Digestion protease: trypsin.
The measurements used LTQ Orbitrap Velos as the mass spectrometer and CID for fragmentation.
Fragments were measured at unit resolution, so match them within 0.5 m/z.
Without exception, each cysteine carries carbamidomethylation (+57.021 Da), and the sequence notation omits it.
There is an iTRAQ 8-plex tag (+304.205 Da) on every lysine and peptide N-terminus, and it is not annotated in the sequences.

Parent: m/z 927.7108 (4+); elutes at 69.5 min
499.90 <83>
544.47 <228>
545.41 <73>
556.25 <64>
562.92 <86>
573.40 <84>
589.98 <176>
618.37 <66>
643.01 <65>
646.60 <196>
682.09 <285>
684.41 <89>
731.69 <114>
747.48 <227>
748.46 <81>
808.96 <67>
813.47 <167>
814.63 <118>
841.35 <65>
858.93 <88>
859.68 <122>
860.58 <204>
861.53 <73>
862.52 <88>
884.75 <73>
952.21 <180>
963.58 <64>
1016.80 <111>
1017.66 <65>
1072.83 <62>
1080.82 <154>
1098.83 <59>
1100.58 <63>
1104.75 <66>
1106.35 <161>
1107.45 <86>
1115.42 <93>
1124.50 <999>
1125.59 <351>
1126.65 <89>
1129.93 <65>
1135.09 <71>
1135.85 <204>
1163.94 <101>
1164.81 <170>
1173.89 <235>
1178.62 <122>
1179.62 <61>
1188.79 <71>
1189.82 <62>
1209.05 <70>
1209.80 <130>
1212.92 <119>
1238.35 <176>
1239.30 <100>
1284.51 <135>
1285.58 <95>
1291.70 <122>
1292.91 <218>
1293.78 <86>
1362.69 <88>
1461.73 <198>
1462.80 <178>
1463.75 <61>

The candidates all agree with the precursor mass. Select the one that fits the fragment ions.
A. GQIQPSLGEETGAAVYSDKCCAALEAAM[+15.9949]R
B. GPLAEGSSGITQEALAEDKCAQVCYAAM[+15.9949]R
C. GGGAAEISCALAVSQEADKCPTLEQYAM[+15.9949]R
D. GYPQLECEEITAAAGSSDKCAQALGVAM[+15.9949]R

Option C, GGGAAEISCALAVSQEADKCPTLEQYAM[+15.9949]R. Matching the b and y ions to the spectrum gives 1 for A, 3 for B, 24 for C and 1 for D.

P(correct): 99%
Matched peaks: y4 (556.25), y9(2+) (562.92), b5 (618.37), y10(2+) (643.01), y5 (684.41), b6 (747.48), b6 isotope (748.46), y6 (813.47), y11(2+) (858.93), b7 (860.58), b7 isotope (861.53), y13(2+) (952.21), y14(2+) (1016.80), y15(2+) (1080.82), y9 (1124.50), y9 isotope (1125.59), y17(2+) (1173.89), b10 (1178.62), b10 isotope (1179.62), y18(2+) (1209.05), b19(2+) (1212.92), y10 (1284.51), y10 isotope (1285.58), b11 (1291.70), b20(2+) (1292.91), b12 (1362.69), b13 (1461.73), b13 isotope (1462.80)